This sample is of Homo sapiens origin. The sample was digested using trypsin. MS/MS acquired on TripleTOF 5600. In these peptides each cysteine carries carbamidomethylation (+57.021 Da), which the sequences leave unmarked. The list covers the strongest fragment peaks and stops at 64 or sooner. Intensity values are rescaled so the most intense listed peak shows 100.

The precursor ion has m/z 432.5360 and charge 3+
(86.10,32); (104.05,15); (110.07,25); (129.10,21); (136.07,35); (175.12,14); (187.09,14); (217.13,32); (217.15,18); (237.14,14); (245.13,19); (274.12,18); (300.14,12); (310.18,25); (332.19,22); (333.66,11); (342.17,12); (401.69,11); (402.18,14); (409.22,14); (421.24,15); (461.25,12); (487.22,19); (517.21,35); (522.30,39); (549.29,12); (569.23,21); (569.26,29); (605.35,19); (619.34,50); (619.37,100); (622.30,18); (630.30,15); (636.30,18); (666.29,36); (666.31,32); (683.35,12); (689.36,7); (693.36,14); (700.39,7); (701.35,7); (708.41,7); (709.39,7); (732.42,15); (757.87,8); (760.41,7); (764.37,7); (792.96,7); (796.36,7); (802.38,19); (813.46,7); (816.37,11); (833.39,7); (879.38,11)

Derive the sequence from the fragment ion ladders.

Precursor: m/z 432.5360; charge: 3+; neutral mass: 1294.586 Da.

Series: y; read from: C-terminus; start: water plus a proton (19.018):
y1 175.12: +156.10 = R
y3 409.22: +234.10 = perhaps A + Y, or F + S, or H + P (order unknown)
y4 569.26: +160.04 = C(+57.02)
y5 666.31: +97.05 = P
How far from the last y ion to MH+? 629.28 = an unassigned stretch

We read the b series from the N-terminus, starting from a proton (1.007):
b2 274.12: +273.11 = perhaps C(+57.02) + L/I, or S + W (order unknown)
b3 402.18: +128.06 = Q
b4 517.21: +115.03 = D
b5 630.30: +113.09 = L/I

Combined: <gap 273.11>QDLPC<gap 234.10>R. These steps give only the mass of each gap. L is written for L/I.

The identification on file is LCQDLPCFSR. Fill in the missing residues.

- LC[+57.0215]: calculated 273.115, observed 273.11
- FS: calculated 234.100, observed 234.10
The peptide's calculated mass is 1294.580 Da.

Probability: 90%
Explained peaks:
* 517.21 = b4
* 86.10 = immonium L/I
* 666.31 = y5
* 569.26 = y4
* 274.12 = b2
* 630.30 = b5
* 402.18 = b3
* 175.12 = y1
* 409.22 = y3
* 333.66 = y5²⁺